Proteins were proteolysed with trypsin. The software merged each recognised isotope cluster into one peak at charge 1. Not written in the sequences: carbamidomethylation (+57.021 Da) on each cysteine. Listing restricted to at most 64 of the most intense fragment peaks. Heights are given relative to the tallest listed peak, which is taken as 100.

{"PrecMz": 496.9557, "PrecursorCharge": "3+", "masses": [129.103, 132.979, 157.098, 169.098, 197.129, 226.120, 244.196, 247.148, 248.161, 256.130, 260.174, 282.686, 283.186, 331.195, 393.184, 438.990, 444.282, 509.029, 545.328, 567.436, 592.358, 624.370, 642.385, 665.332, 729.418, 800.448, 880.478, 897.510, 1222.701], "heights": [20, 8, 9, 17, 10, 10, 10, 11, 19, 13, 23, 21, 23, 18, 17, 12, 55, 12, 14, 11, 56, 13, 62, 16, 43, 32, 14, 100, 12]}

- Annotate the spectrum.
  y1-H2O+: 129.103
int PA: 169.098
int VP: 197.129
b4++: 247.148
y2+: 248.161
int PAS: 256.130
y4+: 444.282
y5+: 545.328
b5+: 592.358
y6-H2O+: 624.370
y6+: 642.385
y7+: 729.418
y8+: 800.448
y9-NH3+: 880.478
y9+: 897.510

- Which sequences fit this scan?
  1) KHNLVPASPTPVTK (prob. 99%)